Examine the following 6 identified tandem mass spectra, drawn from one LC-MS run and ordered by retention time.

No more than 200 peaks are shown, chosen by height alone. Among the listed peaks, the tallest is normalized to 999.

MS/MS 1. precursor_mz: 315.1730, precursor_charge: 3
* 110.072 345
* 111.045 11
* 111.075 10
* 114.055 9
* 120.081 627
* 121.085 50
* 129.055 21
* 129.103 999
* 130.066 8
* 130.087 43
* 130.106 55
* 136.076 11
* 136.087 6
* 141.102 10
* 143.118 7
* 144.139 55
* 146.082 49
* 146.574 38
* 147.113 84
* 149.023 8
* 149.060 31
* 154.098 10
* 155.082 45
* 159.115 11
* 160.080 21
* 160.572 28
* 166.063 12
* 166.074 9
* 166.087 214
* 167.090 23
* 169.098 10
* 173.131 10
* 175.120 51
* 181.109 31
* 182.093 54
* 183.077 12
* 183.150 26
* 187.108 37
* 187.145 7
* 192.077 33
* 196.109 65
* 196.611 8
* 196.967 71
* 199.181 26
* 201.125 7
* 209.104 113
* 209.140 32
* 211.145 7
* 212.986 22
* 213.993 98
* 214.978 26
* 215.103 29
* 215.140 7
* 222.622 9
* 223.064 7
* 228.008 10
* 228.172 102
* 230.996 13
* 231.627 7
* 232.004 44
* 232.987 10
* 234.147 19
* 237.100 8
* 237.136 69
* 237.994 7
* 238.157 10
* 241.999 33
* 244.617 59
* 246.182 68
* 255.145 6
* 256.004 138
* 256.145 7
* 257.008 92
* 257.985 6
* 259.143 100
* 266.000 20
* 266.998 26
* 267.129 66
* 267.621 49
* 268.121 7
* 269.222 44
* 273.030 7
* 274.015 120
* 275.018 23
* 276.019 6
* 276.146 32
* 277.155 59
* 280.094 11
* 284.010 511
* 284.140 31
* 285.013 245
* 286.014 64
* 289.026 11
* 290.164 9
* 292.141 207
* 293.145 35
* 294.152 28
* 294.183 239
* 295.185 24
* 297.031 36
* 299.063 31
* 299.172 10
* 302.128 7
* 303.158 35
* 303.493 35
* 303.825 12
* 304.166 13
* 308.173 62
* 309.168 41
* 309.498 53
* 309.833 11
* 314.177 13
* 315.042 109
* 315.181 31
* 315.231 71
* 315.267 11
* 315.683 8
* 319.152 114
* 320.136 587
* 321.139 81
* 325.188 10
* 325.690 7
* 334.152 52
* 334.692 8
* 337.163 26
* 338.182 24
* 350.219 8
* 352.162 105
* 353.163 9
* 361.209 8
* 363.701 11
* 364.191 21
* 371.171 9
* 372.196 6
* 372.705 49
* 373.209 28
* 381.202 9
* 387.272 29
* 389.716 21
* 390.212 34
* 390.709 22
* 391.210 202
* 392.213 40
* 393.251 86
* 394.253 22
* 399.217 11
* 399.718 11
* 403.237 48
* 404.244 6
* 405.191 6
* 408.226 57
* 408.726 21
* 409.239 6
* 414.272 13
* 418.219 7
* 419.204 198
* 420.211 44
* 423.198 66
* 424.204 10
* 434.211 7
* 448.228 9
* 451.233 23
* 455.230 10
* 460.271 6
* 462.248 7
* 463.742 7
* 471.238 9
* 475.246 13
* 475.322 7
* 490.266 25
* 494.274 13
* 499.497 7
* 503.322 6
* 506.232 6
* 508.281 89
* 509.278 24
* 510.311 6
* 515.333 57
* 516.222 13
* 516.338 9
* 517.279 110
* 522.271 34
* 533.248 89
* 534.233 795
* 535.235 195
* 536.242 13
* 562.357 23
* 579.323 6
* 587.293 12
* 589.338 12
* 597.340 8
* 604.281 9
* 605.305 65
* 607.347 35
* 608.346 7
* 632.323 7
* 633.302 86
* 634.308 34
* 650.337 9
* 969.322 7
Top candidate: QAHVDVKF (0.99)
Modifications: none
Calculated mass: 942.4923 Da
Bonds covered: 7 of 7
Organism: Homo sapiens
Peak annotations:
y1 +F	166.087
y2 +K	294.183
y3 +V	393.251
y4 +D	508.281
y5 +V	607.347
y6 2+ +H	372.705
y7 2+ +A	408.226
b3 +QAH	337.163
b7 2+	389.716
y2-NH3	277.155
y4-H2O	490.266
y5-H2O	589.338
y6-H2O 2+	363.701
y6-NH3 2+	364.191
y7-H2O 2+	399.217
b2-H2O	182.093
b2-NH3	183.077
b3-H2O	319.152
b3-NH3	320.136
b3-H2O 2+	160.080
b3-NH3 2+	160.572
b4-H2O	418.219
b4-NH3	419.204
b5-H2O	533.248
b5-NH3	534.233
b5-H2O 2+	267.129
b5-NH3 2+	267.621
b6-H2O	632.323
b6-NH3	633.302
b7-NH3 2+	381.202
precursor-H2O 3+	309.168
precursor-NH3 3+	309.498
internal-AH-CO	181.109
internal-VD-CO	187.108
internal-AH	209.104
internal-HV-CO	209.140
internal-VD	215.103
internal-VK	228.172
internal-HV	237.136
internal-AHV	308.173
internal-HVD	352.162
internal-AHVD	423.198
internal-HVDV	451.233
immonium H	110.072
immonium F	120.081
immonium H isotope	111.075
immonium F isotope	121.085
y1 isotope	167.090
b5-NH3 2+ isotope	268.121
y2 isotope	295.185
precursor-NH3 3+ isotope	309.833
b3-NH3 isotope	321.139
internal-HVD isotope	353.163
y6 2+ isotope	373.209
y3 isotope	394.253
y7-H2O 2+ isotope	399.718
y7 2+ isotope	408.726
b4-NH3 isotope	420.211
internal-AHVD isotope	424.204
b5-NH3 isotope	535.235
b5-NH3 2nd isotope	536.242
y5 isotope	608.346
b6-NH3 isotope	634.308

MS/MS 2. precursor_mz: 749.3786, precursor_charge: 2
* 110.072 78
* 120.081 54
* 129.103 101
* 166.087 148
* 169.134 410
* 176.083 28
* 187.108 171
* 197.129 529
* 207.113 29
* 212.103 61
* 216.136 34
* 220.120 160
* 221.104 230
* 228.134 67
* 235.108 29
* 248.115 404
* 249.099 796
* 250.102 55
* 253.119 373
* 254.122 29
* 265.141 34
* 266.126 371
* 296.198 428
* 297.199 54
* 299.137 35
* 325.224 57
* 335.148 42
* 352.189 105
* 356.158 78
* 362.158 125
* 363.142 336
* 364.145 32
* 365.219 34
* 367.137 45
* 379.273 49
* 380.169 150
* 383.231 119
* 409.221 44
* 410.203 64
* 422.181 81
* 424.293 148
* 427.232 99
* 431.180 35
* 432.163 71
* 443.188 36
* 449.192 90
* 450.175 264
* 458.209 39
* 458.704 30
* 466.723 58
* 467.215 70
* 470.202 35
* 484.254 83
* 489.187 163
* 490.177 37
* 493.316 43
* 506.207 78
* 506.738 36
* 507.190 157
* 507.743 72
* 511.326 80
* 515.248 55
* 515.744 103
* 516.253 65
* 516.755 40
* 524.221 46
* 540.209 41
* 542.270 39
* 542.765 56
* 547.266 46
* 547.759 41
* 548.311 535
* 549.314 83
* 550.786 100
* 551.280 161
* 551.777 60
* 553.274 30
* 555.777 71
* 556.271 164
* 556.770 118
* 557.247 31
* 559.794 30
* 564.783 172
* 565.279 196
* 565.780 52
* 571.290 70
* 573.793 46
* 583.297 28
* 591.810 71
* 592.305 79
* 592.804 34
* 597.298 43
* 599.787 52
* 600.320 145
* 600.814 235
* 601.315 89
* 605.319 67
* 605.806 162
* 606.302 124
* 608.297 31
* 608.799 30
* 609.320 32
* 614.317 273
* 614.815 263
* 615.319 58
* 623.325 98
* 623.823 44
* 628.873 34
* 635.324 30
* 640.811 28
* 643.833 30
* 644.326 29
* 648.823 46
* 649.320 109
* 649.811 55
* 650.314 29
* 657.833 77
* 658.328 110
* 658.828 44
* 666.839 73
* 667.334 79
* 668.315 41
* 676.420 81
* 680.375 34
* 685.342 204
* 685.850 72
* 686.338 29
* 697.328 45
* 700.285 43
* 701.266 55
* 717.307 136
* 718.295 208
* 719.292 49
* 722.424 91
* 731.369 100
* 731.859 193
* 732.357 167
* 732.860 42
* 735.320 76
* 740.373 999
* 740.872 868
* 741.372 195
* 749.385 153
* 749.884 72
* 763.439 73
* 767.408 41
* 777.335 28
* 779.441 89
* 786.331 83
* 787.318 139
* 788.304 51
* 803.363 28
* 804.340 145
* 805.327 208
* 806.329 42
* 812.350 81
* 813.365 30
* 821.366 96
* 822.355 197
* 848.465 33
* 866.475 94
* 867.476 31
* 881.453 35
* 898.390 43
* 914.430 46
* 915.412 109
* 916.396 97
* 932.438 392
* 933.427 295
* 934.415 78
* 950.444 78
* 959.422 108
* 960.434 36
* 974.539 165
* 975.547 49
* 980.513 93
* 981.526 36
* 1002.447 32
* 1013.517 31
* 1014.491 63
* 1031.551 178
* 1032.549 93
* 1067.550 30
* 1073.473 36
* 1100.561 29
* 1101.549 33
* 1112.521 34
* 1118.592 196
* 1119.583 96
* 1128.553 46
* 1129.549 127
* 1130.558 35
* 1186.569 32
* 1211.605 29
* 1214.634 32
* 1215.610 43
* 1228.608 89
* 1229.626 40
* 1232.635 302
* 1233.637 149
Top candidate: QHNSGPNSKPVVSF (0.99)
Modifications: none
Calculated mass: 1496.7372 Da
Bonds covered: 11 of 13
Organism: Homo sapiens
Peak annotations:
y1 +F	166.087
y2 +S	253.119
y3 +V	352.189
y5 +PV	548.311
y7 +SK	763.439
y9 +PN	974.539
y10 +G	1031.551
y11 +S	1118.592
y11 2+	559.794
y12 +N	1232.635
y13 2+ +H	685.342
b2 +QH	266.126
b3 +N	380.169
b5 +SG	524.221
b7 +PN	735.320
b8 +S	822.355
b9 +K	950.444
b11 2+ +PV	573.793
b12 2+ +V	623.325
b13 2+ +S	666.839
y2-H2O	235.108
y11-NH3 2+	551.280
y12-H2O	1214.634
y12-NH3	1215.610
b2-H2O	248.115
b2-NH3	249.099
b3-H2O	362.158
b3-NH3	363.142
b4-H2O	449.192
b4-NH3	450.175
b7-H2O	717.307
b7-NH3	718.295
b8-H2O	804.340
b8-NH3	805.327
b9-H2O	932.438
b9-NH3	933.427
b9-H2O 2+	466.723
b9-NH3 2+	467.215
b10-H2O 2+	515.248
b10-NH3 2+	515.744
b11-H2O	1128.553
b11-NH3	1129.549
b11-H2O 2+	564.783
b11-NH3 2+	565.279
b12-NH3	1228.608
b12-H2O 2+	614.317
b13-H2O 2+	657.833
b13-NH3 2+	658.328
precursor-H2O 2+	740.373
internal-PV-CO	169.134
internal-VS	187.108
internal-PV	197.129
internal-PN	212.103
internal-SK	216.136
internal-PVV	296.198
internal-PNS	299.137
internal-KPV	325.224
internal-NSGP	356.158
internal-PVVS	383.231
internal-KPVV	424.293
internal-PNSK	427.232
immonium H	110.072
immonium F	120.081
b2-NH3 isotope	250.102
y2 isotope	254.122
internal-PVV isotope	297.199
b3-NH3 isotope	364.145
y5 isotope	549.314
y11-NH3 2+ isotope	551.777
b11-NH3 2+ isotope	565.780
b12-H2O 2+ isotope	614.815
b12-H2O 2+ 2nd isotope	615.319
b12 2+ isotope	623.823
b13-NH3 2+ isotope	658.828
y13 2+ isotope	685.850
b7-NH3 isotope	719.292
precursor-H2O 2+ isotope	740.872
precursor-H2O 2+ 2nd isotope	741.372
b8-NH3 isotope	806.329
y9 isotope	975.547
y10 isotope	1032.549
b11-NH3 isotope	1130.558
y12 isotope	1233.637

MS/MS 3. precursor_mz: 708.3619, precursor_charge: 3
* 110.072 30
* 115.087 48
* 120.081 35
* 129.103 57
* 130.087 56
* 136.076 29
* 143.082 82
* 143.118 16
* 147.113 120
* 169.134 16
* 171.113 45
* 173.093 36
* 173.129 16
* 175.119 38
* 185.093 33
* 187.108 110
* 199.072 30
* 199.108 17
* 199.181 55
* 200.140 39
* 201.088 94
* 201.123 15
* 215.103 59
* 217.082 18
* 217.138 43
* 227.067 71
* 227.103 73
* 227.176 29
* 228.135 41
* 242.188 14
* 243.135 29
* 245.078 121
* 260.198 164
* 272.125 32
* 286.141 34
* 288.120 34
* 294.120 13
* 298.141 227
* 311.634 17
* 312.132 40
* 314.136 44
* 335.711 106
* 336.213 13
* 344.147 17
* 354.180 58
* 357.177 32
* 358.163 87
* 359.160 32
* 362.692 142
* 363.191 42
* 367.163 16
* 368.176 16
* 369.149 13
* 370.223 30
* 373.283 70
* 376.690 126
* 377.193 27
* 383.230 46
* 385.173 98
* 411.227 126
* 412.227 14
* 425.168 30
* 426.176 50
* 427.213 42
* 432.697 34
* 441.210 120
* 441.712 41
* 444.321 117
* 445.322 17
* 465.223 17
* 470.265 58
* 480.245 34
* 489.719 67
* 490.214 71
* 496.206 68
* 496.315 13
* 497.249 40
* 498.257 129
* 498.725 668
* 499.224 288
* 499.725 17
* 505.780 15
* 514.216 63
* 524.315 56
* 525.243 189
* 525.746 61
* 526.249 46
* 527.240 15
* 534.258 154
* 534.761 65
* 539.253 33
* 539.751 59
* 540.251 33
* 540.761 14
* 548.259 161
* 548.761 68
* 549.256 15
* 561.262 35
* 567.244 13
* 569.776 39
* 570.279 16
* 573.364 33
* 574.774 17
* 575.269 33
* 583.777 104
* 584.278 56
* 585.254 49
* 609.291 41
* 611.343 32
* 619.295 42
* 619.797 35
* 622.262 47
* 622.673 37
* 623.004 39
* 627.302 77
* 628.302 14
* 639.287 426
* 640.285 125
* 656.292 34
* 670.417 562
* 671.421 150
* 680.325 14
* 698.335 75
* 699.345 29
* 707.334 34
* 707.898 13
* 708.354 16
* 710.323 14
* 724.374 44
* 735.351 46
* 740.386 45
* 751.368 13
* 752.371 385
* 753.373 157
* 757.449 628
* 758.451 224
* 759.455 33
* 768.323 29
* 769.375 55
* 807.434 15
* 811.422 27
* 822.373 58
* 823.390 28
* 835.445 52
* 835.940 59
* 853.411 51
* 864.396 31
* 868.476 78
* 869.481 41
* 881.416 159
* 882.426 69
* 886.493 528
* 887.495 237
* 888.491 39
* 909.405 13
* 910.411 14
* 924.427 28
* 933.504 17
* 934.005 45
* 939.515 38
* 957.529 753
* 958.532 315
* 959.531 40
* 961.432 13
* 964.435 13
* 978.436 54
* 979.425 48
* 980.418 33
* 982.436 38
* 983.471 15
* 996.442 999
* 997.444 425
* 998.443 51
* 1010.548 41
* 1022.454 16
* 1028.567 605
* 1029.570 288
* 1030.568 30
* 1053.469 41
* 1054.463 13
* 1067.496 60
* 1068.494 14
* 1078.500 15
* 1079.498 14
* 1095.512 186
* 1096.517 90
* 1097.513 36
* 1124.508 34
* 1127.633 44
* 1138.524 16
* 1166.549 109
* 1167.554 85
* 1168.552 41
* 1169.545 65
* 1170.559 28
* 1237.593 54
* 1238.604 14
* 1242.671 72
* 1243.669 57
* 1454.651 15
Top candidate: SSHGGVNIEDVAAESPEAIIK (0.99)
Modifications: none
Calculated mass: 2122.0542 Da
Bonds covered: 18 of 20
Organism: Homo sapiens
Peak annotations:
y1 +K	147.113
y2 +I	260.198
y3 +I	373.283
y4 +A	444.321
y5 +E	573.364
y6 +P	670.417
y6 2+	335.711
y7 +S	757.449
y8 +E	886.493
y9 +A	957.529
y10 +A	1028.567
y11 +V	1127.633
y12 +D	1242.671
b3 +SSH	312.132
b4 +G	369.149
b5 +G	426.176
b6 +V	525.243
b7 +N	639.287
b8 +I	752.371
b8 2+	376.690
b9 +E	881.416
b9 2+	441.210
b10 +D	996.442
b10 2+	498.725
b11 +V	1095.512
b11 2+	548.259
b12 +A	1166.549
b12 2+	583.777
b13 +A	1237.593
b13 2+	619.295
y1-H2O	129.103
y1-NH3	130.087
y2-H2O	242.188
y7-H2O 2+	370.223
y8-H2O	868.476
y9-H2O	939.515
y9-H2O 2+	470.265
y10-H2O	1010.548
y10-H2O 2+	505.780
b3-H2O	294.120
b7-NH3	622.262
b7-NH3 2+	311.634
b8-NH3	735.351
b8-NH3 2+	368.176
b9-NH3	864.396
b9-NH3 2+	432.697
b10-H2O	978.436
b10-NH3	979.425
b10-H2O 2+	489.719
b10-NH3 2+	490.214
b11-H2O 2+	539.253
b11-NH3 2+	539.751
b12-H2O 2+	574.774
b12-NH3 2+	575.269
a6	497.249
a8	724.374
internal-AA-CO	115.087
internal-AA	143.082
internal-VA-CO	143.118
internal-VA	171.113
internal-AE-CO	173.093
internal-SP	185.093
internal-DV-CO	187.108
internal-ES-H2O	199.072
internal-PE-CO	199.108
internal-II-CO	199.181
internal-NI-CO	200.140
internal-AE	201.088
internal-DV	215.103
internal-ES	217.082
internal-ED-H2O	227.067
internal-PE	227.103
internal-II	227.176
internal-NI	228.135
internal-IE	243.135
internal-ED	245.078
internal-AAE	272.125
internal-DVA	286.141
internal-AES	288.120
internal-PEA	298.141
internal-ESP	314.136
internal-EDV	344.147
internal-NIE	357.177
internal-IED	358.163
internal-AAES	359.160
internal-AESP	385.173
internal-PEAI	411.227
immonium H	110.072
y6 2+ isotope	336.213
b8 2+ isotope	377.193
internal-PEAI isotope	412.227
b9 2+ isotope	441.712
y4 isotope	445.322
b10 2+ isotope	499.224
b10 2+ 2nd isotope	499.725
b6 isotope	526.249
b11-NH3 2+ isotope	540.251
b11 2+ isotope	548.761
b12 2+ isotope	584.278
b13 2+ isotope	619.797
b7 isotope	640.285
y6 isotope	671.421
b8 isotope	753.373
y7 isotope	758.451
y7 2nd isotope	759.455
y8-H2O isotope	869.481
b9 isotope	882.426
y8 isotope	887.495
y8 2nd isotope	888.491
y9 isotope	958.532
y9 2nd isotope	959.531
b10 isotope	997.444
b10 2nd isotope	998.443
y10 isotope	1029.570
y10 2nd isotope	1030.568
b11 isotope	1096.517
b11 2nd isotope	1097.513
b12 isotope	1167.554
b12 2nd isotope	1168.552
b13 isotope	1238.604
y12 isotope	1243.669

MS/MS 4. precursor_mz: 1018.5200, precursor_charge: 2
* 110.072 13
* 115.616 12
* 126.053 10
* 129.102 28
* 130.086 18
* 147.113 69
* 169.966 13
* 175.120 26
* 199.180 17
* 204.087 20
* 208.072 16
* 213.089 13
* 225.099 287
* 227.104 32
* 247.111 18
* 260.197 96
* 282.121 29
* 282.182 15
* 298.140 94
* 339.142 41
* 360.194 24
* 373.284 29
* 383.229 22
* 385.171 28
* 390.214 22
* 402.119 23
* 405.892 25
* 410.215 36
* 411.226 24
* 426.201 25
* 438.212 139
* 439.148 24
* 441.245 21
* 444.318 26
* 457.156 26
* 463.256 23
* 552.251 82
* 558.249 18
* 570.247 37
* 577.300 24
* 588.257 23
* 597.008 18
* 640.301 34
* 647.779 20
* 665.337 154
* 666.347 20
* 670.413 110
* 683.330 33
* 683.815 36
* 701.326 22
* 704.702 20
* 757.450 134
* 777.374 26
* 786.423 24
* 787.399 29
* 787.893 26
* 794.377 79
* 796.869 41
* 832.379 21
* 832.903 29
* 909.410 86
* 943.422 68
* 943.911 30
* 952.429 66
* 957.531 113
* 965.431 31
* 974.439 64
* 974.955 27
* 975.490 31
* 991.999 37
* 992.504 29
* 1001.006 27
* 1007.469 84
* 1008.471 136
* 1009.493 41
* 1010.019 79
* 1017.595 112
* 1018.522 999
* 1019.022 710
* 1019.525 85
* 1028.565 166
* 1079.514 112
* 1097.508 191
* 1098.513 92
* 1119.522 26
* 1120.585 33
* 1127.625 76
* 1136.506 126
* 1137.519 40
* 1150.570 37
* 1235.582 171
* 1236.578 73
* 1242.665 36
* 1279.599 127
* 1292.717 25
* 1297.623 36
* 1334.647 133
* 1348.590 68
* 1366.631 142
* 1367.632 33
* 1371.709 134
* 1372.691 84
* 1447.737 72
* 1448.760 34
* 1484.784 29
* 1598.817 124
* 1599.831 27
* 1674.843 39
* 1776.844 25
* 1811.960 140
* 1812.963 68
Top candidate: SHGGVNIEDVAAESPEAIIK (0.99)
Modifications: none
Calculated mass: 2035.0222 Da
Bonds covered: 17 of 19
Organism: Homo sapiens
Peak annotations:
y1 +K	147.113
y2 +I	260.197
y3 +I	373.284
y4 +A	444.318
y6 +PE	670.413
y7 +S	757.450
y9 +AE	957.531
y10 +A	1028.565
y11 +V	1127.625
y12 +D	1242.665
y13 +E	1371.709
y14 +I	1484.784
y15 +N	1598.817
y18 +GGV	1811.960
b2 +SH	225.099
b3 +G	282.121
b4 +G	339.142
b5 +V	438.212
b6 +N	552.251
b7 +I	665.337
b8 +E	794.377
b9 +D	909.410
b10 +V	1008.471
b11 +A	1079.514
b12 +A	1150.570
b13 +E	1279.599
b13 2+	640.301
b14 +S	1366.631
b14 2+	683.815
b16 2+ +PE	796.869
b17 2+ +A	832.379
b18 +I	1776.844
y1-H2O	129.102
y1-NH3	130.086
b14-H2O	1348.590
a5	410.215
precursor-NH3 2+	1010.019
precursor 2+	1018.522
internal-PE	227.104
internal-PEA	298.140
internal-AESP	385.171
internal-PEAI	411.226
immonium H	110.072
precursor 2+ isotope	1019.022
precursor 2+ 2nd isotope	1019.525
b14 isotope	1367.632
y15 isotope	1599.831
y18 isotope	1812.963

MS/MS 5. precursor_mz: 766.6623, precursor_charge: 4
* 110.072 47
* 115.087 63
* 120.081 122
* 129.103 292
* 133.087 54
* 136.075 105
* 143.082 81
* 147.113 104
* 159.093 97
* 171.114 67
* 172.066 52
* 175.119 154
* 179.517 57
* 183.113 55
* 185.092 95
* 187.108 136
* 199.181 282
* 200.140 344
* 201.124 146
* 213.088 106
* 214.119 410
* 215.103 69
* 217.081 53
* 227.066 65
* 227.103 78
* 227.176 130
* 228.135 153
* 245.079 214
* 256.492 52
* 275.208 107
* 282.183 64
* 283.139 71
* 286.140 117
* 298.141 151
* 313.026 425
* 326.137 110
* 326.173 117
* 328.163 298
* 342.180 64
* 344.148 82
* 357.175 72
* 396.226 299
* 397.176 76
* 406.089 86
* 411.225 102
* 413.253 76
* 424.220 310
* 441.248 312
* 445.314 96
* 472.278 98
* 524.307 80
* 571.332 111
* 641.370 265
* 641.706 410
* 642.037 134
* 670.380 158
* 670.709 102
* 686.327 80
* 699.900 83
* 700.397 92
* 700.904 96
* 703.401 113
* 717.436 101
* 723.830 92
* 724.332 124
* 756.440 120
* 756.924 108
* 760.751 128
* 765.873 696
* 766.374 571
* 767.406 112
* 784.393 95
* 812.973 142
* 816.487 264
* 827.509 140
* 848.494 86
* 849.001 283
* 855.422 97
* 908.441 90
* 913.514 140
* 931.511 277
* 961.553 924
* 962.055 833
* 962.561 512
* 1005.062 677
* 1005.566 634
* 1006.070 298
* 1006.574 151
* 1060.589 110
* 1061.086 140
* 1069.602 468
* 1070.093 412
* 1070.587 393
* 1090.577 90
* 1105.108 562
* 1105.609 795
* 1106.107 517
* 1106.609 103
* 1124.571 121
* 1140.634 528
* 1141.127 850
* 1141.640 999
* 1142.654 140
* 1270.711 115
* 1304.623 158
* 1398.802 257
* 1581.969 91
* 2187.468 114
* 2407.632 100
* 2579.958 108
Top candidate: GGVNIEDVAAESPEAIIKEPIDIEEGIKK (0.99)
Modifications: none
Calculated mass: 3062.6023 Da
Bonds covered: 20 of 28
Organism: Homo sapiens
Peak annotations:
y1 +K	147.113
y2 +K	275.208
y4 +GI	445.314
y6 +EE	703.401
y7 +I	816.487
y8 +D	931.511
y10 2+ +PI	571.332
y11 +E	1270.711
y12 +K	1398.802
y12 2+	699.900
y13 2+ +I	756.440
y14 2+ +I	812.973
y15 2+ +A	848.494
y17 2+ +PE	961.553
y17 3+	641.370
y18 2+ +S	1005.062
y18 3+	670.380
y19 2+ +E	1069.602
y20 2+ +A	1105.108
y21 2+ +A	1140.634
y21 3+	760.751
b3 +GGV	214.119
b4 +N	328.163
b5 +I	441.248
b8 +EDV	784.393
b9 +A	855.422
b22 2+	1124.571
y1-H2O	129.103
y8-H2O	913.514
y19-H2O 2+	1060.589
b5-NH3	424.220
b10-H2O	908.441
a5	413.253
internal-AA-CO	115.087
internal-AA	143.082
internal-VA	171.114
internal-SP	185.092
internal-DV-CO	187.108
internal-II-CO	199.181
internal-NI-CO	200.140
internal-DV	215.103
internal-ES	217.081
internal-ED-H2O	227.066
internal-PE	227.103
internal-II	227.176
internal-NI	228.135
internal-ED	245.079
internal-DVA	286.140
internal-PEA	298.141
internal-EDV-H2O	326.137
internal-PID	326.173
internal-EDV	344.148
internal-PEAI	411.225
internal-PEAII	524.307
y17 3+ isotope	641.706
y17 3+ 2nd isotope	642.037
y18 3+ isotope	670.709
y12 2+ isotope	700.397
y12 2+ 2nd isotope	700.904
y17 2+ isotope	962.055
y17 2+ 2nd isotope	962.561
y18 2+ isotope	1005.566
y18 2+ 2nd isotope	1006.070
y18 2+ 3rd isotope	1006.574
y19-H2O 2+ isotope	1061.086
y20 2+ isotope	1105.609
y20 2+ 2nd isotope	1106.107
y20 2+ 3rd isotope	1106.609
y21 2+ isotope	1141.127

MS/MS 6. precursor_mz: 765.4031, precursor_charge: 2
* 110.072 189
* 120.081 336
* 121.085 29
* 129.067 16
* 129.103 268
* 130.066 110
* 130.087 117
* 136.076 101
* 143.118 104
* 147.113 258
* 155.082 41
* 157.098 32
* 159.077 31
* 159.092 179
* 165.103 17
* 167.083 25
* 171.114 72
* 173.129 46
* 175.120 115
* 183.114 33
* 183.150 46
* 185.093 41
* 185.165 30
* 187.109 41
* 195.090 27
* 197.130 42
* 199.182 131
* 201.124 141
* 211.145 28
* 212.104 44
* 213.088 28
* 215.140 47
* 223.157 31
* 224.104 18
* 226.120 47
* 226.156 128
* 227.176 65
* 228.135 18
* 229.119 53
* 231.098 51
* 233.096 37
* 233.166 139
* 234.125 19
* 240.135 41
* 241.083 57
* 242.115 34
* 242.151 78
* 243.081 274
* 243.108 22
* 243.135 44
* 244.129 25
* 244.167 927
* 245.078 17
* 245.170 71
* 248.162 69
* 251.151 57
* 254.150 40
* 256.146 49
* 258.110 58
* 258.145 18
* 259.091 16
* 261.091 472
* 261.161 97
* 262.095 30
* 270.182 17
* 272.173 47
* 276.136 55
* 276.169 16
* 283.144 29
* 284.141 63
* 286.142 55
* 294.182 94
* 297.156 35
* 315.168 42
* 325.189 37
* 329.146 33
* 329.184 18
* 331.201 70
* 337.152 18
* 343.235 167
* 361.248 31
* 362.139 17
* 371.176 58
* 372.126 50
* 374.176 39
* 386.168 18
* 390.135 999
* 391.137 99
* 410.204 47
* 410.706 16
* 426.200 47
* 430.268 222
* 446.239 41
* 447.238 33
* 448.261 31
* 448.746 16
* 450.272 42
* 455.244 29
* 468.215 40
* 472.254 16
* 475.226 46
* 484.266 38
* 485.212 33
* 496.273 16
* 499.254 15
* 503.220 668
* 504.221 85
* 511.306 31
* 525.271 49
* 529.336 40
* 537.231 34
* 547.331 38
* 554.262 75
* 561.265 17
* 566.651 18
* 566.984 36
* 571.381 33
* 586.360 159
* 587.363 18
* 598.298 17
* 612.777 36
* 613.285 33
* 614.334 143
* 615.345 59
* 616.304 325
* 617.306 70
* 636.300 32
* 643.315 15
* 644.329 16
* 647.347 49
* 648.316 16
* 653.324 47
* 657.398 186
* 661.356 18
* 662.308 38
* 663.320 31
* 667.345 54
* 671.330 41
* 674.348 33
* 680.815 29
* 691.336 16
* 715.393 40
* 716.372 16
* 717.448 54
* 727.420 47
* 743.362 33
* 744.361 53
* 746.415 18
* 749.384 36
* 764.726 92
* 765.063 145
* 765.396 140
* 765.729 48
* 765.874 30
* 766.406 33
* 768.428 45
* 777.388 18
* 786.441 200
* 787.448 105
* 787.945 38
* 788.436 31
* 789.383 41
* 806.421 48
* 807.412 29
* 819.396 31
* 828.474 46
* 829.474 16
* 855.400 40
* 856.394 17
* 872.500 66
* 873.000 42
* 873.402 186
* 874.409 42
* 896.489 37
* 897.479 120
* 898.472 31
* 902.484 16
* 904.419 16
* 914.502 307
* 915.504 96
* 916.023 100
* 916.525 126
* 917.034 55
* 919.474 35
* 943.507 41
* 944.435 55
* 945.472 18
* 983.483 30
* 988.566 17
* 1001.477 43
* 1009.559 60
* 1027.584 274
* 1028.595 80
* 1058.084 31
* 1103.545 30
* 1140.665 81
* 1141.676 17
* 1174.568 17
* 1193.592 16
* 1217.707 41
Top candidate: (ac)-SMELLQEAGVSVPK (0.99)
Modifications: acetylation on the N-terminus
Calculated mass: 1528.7807 Da
Bonds covered: 12 of 13
Organism: Homo sapiens
Peak annotations:
y1 +K	147.113
y2 +P	244.167
y3 +V	343.235
y4 +S	430.268
y5 +V	529.336
y6 +G	586.360
y7 +A	657.398
y8 +E	786.441
y9 +Q	914.502
y10 +L	1027.584
y11 +L	1140.665
b2 +(ac)-SM	261.091
b3 +E	390.135
b4 +L	503.220
b5 +L	616.304
b6 +Q	744.361
b7 +E	873.402
b8 +A	944.435
b9 +G	1001.477
y1-H2O	129.103
y1-NH3	130.087
y2-H2O	226.156
y8-H2O	768.428
y9-H2O	896.489
y9-NH3	897.479
y9-H2O 2+	448.746
y10-H2O	1009.559
b2-H2O	243.081
b3-H2O	372.126
b4-H2O	485.212
b5-H2O	598.298
b7-H2O	855.400
a2	233.096
a3	362.139
a4	475.226
a6	716.372
precursor 2+	765.396
internal-AG	129.067
internal-GV	157.098
internal-VS	187.109
internal-VP	197.130
internal-LL-CO	199.182
internal-EL-CO	215.140
internal-GVS-H2O	226.120
internal-LL	227.176
internal-AGV	228.135
internal-LQ	242.151
internal-EL	243.135
internal-GVS	244.129
internal-QE	258.110
internal-AGVS	315.168
internal-QEA	329.146
internal-MEL	374.176
internal-QEAG	386.168
y2 isotope	245.170
b2 isotope	262.095
b3 isotope	391.137
b4 isotope	504.221
y6 isotope	587.363
b5 isotope	617.306
y8 isotope	787.448
b7 isotope	874.409
y9 isotope	915.504
y10 isotope	1028.595
y11 isotope	1141.676

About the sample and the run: Organism of origin: Homo sapiens. Fragmentation mode: HCD.